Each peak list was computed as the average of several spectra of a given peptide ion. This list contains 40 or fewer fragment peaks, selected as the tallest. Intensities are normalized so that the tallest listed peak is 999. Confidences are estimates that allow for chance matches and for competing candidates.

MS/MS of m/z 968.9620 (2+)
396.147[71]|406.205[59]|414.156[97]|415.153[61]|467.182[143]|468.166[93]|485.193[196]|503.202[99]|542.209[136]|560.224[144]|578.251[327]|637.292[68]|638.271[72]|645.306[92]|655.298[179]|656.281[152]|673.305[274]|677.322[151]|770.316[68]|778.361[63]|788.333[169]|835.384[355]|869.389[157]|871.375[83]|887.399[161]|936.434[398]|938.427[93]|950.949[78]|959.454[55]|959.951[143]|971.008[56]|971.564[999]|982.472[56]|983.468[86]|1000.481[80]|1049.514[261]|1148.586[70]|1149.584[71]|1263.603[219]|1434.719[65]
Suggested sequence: ENSTAGIDVITGTVGDMQ[Deamidated]K 60%; alternatively EN[Deamidated]STAGIDVITGTVGDMQK 25%
The fragments leave the site open.
Explained peaks under the best match:
* 414.16 = b4-H2O
* 485.19 = b5-H2O
* 503.20 = b5
* 542.21 = b6-H2O
* 560.22 = b6
* 645.31 = a7
* 655.30 = b7-H2O
* 656.28 = b7-NH3
* 673.31 = b7
* 770.32 = b8-H2O
* 788.33 = b8
* 869.39 = b9-H2O
* 887.40 = b9
* 959.95 = p-H2O++
* 982.47 = b10-H2O
* 1000.48 = b10

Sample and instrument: The sample material stems from Zea mays. Frag. method: CID.